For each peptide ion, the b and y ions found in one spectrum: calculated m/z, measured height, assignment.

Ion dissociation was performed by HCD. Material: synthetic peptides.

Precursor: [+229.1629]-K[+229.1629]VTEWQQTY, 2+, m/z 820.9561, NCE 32
182.081=11 "y1"
283.129=11 "y2"
411.187=3 "y3"
458.797=33 "b4²⁺"
539.246=1 "y4"
551.837=29 "b5²⁺"
587.428=15 "b1"
615.866=94 "b6²⁺"
679.895=100 "b7²⁺"
686.497=10 "b2"
730.419=38 "b8²⁺"
787.544=9 "b3"
916.587=39 "b4"
1102.666=27 "b5"
1230.725=33 "b6"
1358.783=6 "b7"

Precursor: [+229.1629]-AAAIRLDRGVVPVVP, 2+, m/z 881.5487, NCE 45
116.071=80 "y1"
215.139=38 "y2"
301.207=76 "b1"
314.207=4 "y3"
372.244=68 "b2"
411.260=6 "y4"
443.282=100 "b3"
470.793=74 "b7²⁺"
548.843=14 "b8²⁺"
556.366=63 "b4"
577.354=30 "b9²⁺"
603.870=14 "y11²⁺"
626.888=27 "b10²⁺"
676.422=7 "b11²⁺"
712.467=20 "b5"
724.949=36 "b12²⁺"
774.483=15 "b13²⁺"
822.520=40 "y8"
940.578=68 "b7"
1050.631=13 "y10"

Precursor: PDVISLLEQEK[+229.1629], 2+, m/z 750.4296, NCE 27
213.087=25 "b2"
312.155=85 "b3"
376.276=38 "y1"
425.239=47 "b4"
494.797=1 "y6²⁺"
505.318=36 "y2"
512.271=24 "b5"
594.855=3 "y8²⁺"
625.356=32 "b6"
633.377=57 "y3"
644.390=3 "y9²⁺"
738.440=27 "b7"
762.419=100 "y4"
867.482=13 "b8"
875.504=79 "y5"
988.588=28 "y6"
995.541=7 "b9"
1075.620=67 "y7"
1124.583=7 "b10"
1188.704=14 "y8"
1287.772=2 "y9"

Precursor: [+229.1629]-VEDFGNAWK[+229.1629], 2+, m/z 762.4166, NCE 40
329.239=46 "b1"
376.276=64 "y1"
458.281=32 "b2"
562.355=40 "y2"
573.308=100 "b3"
633.392=21 "y3"
720.377=14 "b4"
747.435=7 "y4"
777.398=15 "b5"
804.457=14 "y5"
891.441=35 "b6"
951.525=18 "y6"
962.478=20 "b7"
1066.552=6 "y7"
1148.557=4 "b8"
1195.594=7 "y8"

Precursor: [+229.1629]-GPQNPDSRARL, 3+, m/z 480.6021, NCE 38
132.102=1 "y1"
287.192=18 "b1"
288.203=3 "y2"
301.690=100 "y5²⁺"
359.240=5 "y3"
384.244=2 "b2"
407.730=3 "y7²⁺"
512.303=20 "b3"
541.283=2 "b8²⁺"
577.307=5 "y10²⁺"
602.373=2 "y5"
626.346=15 "b4"
723.399=1 "b5"
838.426=19 "b6"

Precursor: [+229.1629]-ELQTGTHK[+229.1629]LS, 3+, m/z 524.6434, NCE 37
110.071=100 "imm(H)"
357.229=47 "y4²⁺"
359.213=24 "b1"
407.753=12 "y5²⁺"
436.264=6 "y6²⁺"
472.297=42 "b2"
486.787=12 "y7²⁺"
498.769=52 "b7²⁺"
576.392=80 "y3"
600.355=51 "b3"
607.359=6 "y9²⁺"
701.403=22 "b4"
713.451=35 "y4"
758.425=43 "b5"
814.498=8 "y5"
859.472=65 "b6"
871.520=12 "y6"
972.568=7 "y7"